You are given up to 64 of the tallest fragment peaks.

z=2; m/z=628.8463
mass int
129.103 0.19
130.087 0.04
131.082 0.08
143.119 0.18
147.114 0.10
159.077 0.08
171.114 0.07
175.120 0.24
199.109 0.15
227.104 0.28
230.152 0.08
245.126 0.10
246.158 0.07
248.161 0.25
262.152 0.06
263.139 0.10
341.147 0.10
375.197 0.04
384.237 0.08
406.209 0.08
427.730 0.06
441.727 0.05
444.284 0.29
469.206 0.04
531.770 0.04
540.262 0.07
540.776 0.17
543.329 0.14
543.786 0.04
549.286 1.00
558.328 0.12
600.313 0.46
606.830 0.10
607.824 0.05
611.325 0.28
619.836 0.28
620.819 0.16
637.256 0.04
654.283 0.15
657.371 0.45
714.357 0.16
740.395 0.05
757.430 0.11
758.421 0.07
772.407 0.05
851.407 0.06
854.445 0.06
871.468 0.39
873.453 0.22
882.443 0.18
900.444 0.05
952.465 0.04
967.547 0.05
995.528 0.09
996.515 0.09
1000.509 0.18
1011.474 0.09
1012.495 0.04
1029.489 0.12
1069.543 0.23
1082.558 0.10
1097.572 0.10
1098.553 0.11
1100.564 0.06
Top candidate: AVGRTDNPAISR (prob. 90%)
Modified residues: none; Molecular formula: C51H89N19O18; Calculated monoisotopic mass: 1255.6633 Da; Mass error: +11.7 ppm; Protein match: Acetolactate synthase small subunit (SAMN02745219_01103, A0A1M6E5A2); Residues: 34-45; Measured neutral mass: 1255.678 Da
Fragment annotation:
- y(1), 175.120
- y(2), 262.152
- y(5), 543.329
- y(6), 657.371
- y(7), 772.407
- y(8), 873.453
- y(10) 2+, 543.786
- b(2), 171.114
- b(4), 384.237
- b(6), 600.313
- b(7), 714.357
- b(8) 2+, 406.209
- b(9), 882.443
- b(9) 2+, 441.727
- b(10), 995.528
- b(11), 1082.558
- y(2)-NH3, 245.126
- y(10)-NH3, 1069.543
- a(2), 143.119
- precursor-H2O 2+, 619.836

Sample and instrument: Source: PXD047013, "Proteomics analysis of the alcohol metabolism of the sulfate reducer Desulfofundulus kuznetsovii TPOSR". The specimen is from Desulfofundulus sp. TPOSR. Experimental condition: strain: TPOSR (DSM 110707); genome: GCF_011393055.1; material: cells; treatment: methanol (20 mM) as electron donor; time: mid-exponential phase. Peptides were produced with trypsin as the protease. Spectra were recorded on Orbitrap Exploris 480 using HCD fragmentation.